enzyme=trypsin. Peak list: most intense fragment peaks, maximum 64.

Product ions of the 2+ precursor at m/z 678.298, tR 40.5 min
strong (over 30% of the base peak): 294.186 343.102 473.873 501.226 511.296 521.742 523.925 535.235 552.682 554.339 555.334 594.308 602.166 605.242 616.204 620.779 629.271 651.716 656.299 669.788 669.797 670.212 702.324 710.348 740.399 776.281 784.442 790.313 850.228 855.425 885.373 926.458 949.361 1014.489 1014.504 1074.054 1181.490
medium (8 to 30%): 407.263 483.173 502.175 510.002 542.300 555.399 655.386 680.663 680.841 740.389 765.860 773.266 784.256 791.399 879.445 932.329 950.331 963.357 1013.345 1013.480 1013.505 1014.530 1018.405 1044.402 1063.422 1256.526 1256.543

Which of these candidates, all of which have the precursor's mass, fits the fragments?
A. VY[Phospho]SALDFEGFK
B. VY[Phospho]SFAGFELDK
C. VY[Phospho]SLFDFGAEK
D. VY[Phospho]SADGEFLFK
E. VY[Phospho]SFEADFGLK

Answer: D

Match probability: 99%
Ions assigned:
294.186,y_2
407.263,y_3
554.339,y_4
740.399,y_6
855.425,y_7
926.458,y_8
1013.505,y_9
1256.526,y_10
343.102,b_2
616.204,b_5
483.173,b_4-H2O
784.256,b_7-H2O
1044.402,b_9-H2O
669.788,prec-NH3++